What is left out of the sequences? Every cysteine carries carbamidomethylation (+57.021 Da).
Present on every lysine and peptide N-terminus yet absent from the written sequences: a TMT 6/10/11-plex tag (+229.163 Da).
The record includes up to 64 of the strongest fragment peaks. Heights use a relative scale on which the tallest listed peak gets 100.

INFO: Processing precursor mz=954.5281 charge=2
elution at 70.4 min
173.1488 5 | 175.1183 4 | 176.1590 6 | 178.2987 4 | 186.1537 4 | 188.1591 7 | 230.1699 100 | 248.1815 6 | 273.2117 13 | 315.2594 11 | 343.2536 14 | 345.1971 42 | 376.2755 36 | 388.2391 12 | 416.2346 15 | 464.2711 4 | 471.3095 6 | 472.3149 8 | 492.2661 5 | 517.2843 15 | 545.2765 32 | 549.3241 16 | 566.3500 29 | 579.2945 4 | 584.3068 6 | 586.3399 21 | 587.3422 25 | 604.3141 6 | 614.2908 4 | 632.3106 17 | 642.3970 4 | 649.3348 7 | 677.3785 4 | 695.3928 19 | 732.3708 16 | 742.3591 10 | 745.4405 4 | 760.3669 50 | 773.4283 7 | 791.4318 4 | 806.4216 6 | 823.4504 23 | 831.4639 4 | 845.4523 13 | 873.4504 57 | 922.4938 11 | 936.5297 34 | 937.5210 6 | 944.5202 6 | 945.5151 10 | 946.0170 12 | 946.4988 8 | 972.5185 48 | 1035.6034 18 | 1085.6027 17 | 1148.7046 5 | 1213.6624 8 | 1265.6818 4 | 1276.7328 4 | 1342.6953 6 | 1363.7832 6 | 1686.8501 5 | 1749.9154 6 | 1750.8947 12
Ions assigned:
- y1 +K, 376.2755
- y2 +W[+3.9949], 566.3500
- y3 +E, 695.3928
- y4 +Q, 823.4504
- y5 +L, 936.5297
- y6 +V, 1035.6034
- y9 +SQL, 1363.7832
- b1 +D, 345.1971
- b2 +A, 416.2346
- b3 +E, 545.2765
- b4 +S, 632.3106
- b5 +Q, 760.3669
- b6 +L, 873.4504
- b7 +V, 972.5185
- b8 +L, 1085.6027
- b9 +Q, 1213.6624
- b10 +E, 1342.6953
- y2-NH3, 549.3241
- y3-H2O, 677.3785
- y4-NH3, 806.4216
- y11-H2O++, 773.4283
- b5-H2O, 742.3591
- a2, 388.2391
- a3, 517.2843
- a4, 604.3141
- a5, 732.3708
- a6, 845.4523
- a7, 944.5202
- precursor-H2O++, 945.5151
- precursor-NH3++, 946.0170
- intact tag, 230.1699
Putative peptide: DAESQLVLQEW[+3.9949]K
Estimated probability: 90%
Elemental formula: C79[13C]8H140N18[15N]2O27; Calculated mass: 1907.0406 Da; Mass error: +0.6 ppm; Intensity explained: 74%; Bond coverage: 11 of 11; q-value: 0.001; Measured neutral mass: 1907.042 Da; Order taken from the database: none

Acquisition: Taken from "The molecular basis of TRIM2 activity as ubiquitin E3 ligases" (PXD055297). The study covers Homo sapiens and Mus musculus. Experimental condition: method: TMT isobaric labelling, high pH reversed-phase fractionation, nanoLC-MS/MS DDA; fraction: fraction 11. The peptides result from digestion with trypsin. Precursor fragmentation: HCD.